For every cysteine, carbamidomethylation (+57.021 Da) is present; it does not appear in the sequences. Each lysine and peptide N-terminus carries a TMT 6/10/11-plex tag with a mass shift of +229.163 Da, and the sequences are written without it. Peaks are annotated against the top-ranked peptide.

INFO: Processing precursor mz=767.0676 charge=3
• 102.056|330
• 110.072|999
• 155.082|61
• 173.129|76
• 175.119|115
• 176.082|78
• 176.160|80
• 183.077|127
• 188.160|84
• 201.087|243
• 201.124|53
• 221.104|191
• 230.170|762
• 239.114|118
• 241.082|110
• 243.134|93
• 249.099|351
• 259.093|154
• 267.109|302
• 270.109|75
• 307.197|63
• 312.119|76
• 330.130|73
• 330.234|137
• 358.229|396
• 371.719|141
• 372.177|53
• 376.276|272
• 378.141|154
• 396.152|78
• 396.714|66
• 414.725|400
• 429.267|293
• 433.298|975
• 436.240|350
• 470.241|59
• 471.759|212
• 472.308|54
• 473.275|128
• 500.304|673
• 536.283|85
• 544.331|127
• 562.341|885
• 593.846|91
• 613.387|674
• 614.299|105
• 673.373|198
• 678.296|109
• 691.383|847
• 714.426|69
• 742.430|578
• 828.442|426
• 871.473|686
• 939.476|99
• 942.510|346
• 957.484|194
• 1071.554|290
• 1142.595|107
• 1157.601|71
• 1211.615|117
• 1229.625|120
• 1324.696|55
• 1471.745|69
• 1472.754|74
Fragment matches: {"y1 +K": 376.276, "y2 +G": 433.298, "y3 +E": 562.341, "y4 +E": 691.383, "y5 +H": 828.442, "y5(2+)": 414.725, "y6 +E": 957.484, "y8 +SL": 1157.601, "b1 +Q": 358.229, "b2 +A": 429.267, "b3 +A": 500.304, "b4 +L": 613.387, "b5 +E": 742.430, "b6 +E": 871.473, "b7 +A": 942.510, "b8 +E": 1071.554, "b9 +A": 1142.595, "b10 +S": 1229.625, "b12 +LE": 1471.745, "y3-H2O": 544.331, "y4-H2O": 673.373, "y6-H2O": 939.476, "y6-H2O(2+)": 470.241, "b10-H2O": 1211.615, "b11-H2O": 1324.696, "a1": 330.234, "a3": 472.308, "int. SL-CO": 173.129, "int. EA-H2O": 183.077, "int. EA": 201.087, "int. SL": 201.124, "int. EH-CO": 239.114, "int. EE-H2O": 241.082, "int. LE": 243.134, "int. EH-H2O": 249.099, "int. EE": 259.093, "int. EH": 267.109, "int. EEA-H2O": 312.119, "int. EEA": 330.130, "int. LEE": 372.177, "int. EHE-H2O": 378.141, "int. EHE": 396.152, "E immonium": 102.056, "H immonium": 110.072, "tag ion": 230.170, "b12 iso1": 1472.754}
Likeliest peptide: QAALEEAEASLEHEEGK
Match probability: 99%
Mods: only the fixed ones
Error: +2.8 ppm
Explained intensity: 86%
Backbone bonds with an ion: 16 of 16
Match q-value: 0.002

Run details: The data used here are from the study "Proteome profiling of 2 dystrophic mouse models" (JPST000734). Taxonomy: Mus musculus. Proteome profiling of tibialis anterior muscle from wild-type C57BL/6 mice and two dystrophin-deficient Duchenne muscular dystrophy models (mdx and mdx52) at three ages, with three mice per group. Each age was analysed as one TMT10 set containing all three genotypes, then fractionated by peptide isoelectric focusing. Recorded for this sample: strain: C57BL/6 background; material: tibialis anterior muscle; health: mixed: healthy and Duchenne muscular dystrophy models; multiplexed genotypes: wild type, mdx, mdx52 (3 mice each); fraction: IEF fraction 32. Digested with trypsin. The peptide ions were fragmented by HCD; the mass spectrometer was Q Exactive.